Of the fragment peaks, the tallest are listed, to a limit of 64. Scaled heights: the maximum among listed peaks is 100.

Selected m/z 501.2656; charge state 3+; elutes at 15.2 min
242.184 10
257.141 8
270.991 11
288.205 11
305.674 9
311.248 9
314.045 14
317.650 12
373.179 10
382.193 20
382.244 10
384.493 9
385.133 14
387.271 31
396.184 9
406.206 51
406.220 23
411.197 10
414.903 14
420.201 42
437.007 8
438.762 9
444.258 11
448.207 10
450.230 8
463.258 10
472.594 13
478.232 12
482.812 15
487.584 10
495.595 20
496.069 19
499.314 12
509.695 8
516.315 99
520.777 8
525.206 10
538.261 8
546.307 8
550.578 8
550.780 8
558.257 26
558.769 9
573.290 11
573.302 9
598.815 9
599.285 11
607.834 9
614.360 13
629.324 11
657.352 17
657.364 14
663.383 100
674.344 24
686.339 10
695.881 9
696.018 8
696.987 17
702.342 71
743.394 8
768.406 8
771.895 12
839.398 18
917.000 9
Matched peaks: y2 +LR = 288.21; y3 +V = 387.27; y4 +E = 516.32; y5 +F = 663.38; y10++ = 657.35; b4 = 444.26; b5 +E = 573.30; b6 +E = 702.34; b7 +H = 839.40; b7++ = 420.20; b9++ +FE = 558.26; y9-H2O++ = 598.82; b7-H2O++ = 411.20; b10-NH3++ = 599.29; a6 = 674.34
Suggested sequence: STVREEHFEVLR
Conf.: confident
Alternative assignments: nothing close
PTMs: none
Molecular formula: C65H104N20O21
Theoretical neutral mass: 1500.7685 Da
Explained intensity: 46%
Backbone bonds with an ion: 8 of 11
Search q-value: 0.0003
Source protein: Titin (Ttn, A2ASS6)
Observed mass: 1500.775 Da
Order taken from the database: S1-T2, V3-R4, L11-R12

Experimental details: Sample origin: Mus musculus. Conditions of this sample: material: muscle; extract: endogenous peptide extract. Digestion: none; peptides measured without protease treatment. The experiment used timsTOF HT as its mass spectrometer.